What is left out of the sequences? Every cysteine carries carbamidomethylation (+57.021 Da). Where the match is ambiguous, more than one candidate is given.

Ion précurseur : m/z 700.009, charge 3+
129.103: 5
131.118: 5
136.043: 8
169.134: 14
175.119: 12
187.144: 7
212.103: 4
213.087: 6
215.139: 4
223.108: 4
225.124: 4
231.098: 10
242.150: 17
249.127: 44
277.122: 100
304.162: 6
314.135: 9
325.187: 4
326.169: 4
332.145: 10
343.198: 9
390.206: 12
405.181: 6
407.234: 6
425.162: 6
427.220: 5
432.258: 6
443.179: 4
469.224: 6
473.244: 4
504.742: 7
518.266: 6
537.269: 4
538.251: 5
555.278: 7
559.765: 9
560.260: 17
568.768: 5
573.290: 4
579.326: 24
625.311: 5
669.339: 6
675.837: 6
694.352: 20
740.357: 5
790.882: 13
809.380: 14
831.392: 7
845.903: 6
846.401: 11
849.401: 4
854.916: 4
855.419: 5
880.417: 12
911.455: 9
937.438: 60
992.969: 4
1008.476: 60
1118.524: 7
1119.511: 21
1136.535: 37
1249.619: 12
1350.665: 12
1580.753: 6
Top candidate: LM[Dioxidation]LQTETIQAGADDFKER (confidence 90%)
Modified residues: dioxidation on M2
Theoretical neutral mass: 2097.0048 Da
Share of listed intensity explained: 87%
Bond coverage: 17 of 17
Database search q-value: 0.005
Source protein: Phakinin (BFSP2, Q13515)
Precursor neutral mass: 2097.005 Da
Ions assigned: {"y1": 175.12, "y2": 304.16, "y3": 432.26, "y4": 579.33, "y5": 694.35, "y6": 809.38, "y7": 880.42, "y8": 937.44, "y8++": 469.22, "y9": 1008.48, "y9++": 504.74, "y10": 1136.54, "y10++": 568.77, "y11": 1249.62, "y11++": 625.31, "y12": 1350.67, "y12++": 675.84, "y13++": 740.36, "y14": 1580.75, "y14++": 790.88, "y15++": 854.92, "y16++": 911.46, "y17++": 992.97, "b2": 277.12, "b3": 390.21, "b4": 518.27, "b7": 849.40, "y10-H2O": 1118.52, "y10-NH3": 1119.51, "y10-H2O++": 559.77, "y10-NH3++": 560.26, "y15-H2O++": 845.90, "y15-NH3++": 846.40, "b7-H2O": 831.39, "a2": 249.13, "int. TI-CO": 187.14, "int. TE-H2O": 213.09, "int. TI": 215.14, "int. TE": 231.10, "int. LQ": 242.15, "int. TET-H2O": 314.14, "int. LQT-H2O": 325.19, "int. TET": 332.15, "int. LQT": 343.20, "int. M[Dioxidation]LQ": 405.18, "y15++ isotope": 855.42}

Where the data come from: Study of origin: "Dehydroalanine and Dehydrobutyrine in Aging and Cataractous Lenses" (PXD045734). The sample is from Homo sapiens. The sample: material: lens fiber cells; extract: urea-insoluble fraction. Digestion was done with trypsin. Fragmentation was carried out by HCD, with Q Exactive as the instrument.